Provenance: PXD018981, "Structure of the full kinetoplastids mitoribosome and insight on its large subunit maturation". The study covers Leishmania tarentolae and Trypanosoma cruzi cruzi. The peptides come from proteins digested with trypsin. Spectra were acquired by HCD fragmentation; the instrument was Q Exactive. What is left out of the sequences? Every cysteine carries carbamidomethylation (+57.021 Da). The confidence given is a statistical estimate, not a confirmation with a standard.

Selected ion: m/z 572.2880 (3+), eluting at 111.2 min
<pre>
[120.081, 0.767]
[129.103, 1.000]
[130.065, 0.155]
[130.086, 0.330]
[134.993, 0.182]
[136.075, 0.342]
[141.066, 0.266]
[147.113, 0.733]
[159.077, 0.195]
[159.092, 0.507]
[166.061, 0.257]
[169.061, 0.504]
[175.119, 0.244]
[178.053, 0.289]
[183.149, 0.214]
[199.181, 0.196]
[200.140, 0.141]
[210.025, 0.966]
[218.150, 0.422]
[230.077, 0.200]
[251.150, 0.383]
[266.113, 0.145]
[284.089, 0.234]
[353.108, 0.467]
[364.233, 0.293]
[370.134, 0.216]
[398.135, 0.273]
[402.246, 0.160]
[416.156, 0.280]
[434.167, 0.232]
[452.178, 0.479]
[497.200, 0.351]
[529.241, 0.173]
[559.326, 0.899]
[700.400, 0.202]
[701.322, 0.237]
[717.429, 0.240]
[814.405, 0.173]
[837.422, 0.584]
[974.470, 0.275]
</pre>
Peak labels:
147.113  y1
218.150  y2
559.326  y5
837.422  y7
974.470  y8
129.103  y1-H2O
130.086  y1-NH3
200.140  y2-H2O
169.061  b2-H2O
284.089  b3-H2O
398.135  b4-H2O
497.200  b5-H2O
159.077  a2
364.233  LIH internal
416.156  HYD internal
529.241  IHYD internal
136.075  imm. Y
Likeliest peptide: EGDNVLIHYDPMLAK
Posterior probability: 90%
Elemental formula: C76H119N19O24S | Theoretical neutral mass: 1713.8396 Da | Error: +1.5 ppm | Matched intensity: 50% | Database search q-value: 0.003 | Protein match: Methylcrotonoyl-coa carboxylase biotinylated subunitprotein-like protein (LtaPh_3136200, A0A640KPA4) | Protein positions: 441-455 | Species: Leishmania tarentolae | Observed mass: 1713.842 Da | Order not shown by the fragments: E1-I7, Y9-D10, P11-L13